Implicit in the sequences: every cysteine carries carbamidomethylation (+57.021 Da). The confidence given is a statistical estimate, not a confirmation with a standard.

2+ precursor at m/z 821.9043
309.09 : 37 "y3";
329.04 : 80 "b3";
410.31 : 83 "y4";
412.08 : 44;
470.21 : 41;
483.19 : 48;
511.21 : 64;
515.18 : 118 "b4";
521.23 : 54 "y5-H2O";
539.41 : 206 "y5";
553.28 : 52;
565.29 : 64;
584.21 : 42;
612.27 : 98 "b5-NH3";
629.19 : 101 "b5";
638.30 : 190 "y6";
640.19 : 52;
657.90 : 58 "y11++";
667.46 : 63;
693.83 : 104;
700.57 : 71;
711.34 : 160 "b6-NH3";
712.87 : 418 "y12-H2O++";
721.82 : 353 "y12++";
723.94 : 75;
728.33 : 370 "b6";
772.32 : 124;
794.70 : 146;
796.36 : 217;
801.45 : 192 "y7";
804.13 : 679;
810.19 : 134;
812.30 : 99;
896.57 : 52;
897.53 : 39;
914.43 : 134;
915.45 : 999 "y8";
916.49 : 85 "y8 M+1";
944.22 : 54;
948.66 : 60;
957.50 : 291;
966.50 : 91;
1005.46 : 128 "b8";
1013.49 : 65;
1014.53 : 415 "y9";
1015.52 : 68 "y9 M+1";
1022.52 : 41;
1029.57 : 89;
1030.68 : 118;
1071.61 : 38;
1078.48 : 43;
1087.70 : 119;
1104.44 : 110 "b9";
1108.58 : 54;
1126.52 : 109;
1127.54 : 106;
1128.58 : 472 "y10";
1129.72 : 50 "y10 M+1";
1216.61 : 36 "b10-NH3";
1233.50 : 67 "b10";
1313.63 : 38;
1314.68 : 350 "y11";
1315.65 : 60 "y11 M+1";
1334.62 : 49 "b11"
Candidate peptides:
* AEQWNVNYVETSAK[+4.0251]	firm
Error: +0.2 ppm
Explained intensity: 60%
Bonds covered: 10 of 13
From protein: Ras-related protein Ral-A (RALA, P11233)
Species: Homo sapiens

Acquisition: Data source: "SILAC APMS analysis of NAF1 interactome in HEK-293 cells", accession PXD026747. The sample analysed here came from Homo sapiens. Conditions of this sample: strain: Flp-In T-REx 293; material: cells; time: 3 h induction. Protease used: trypsin. Spectrometer: LTQ Orbitrap Elite. Low-resolution MS/MS; allow 0.5 m/z on fragment masses.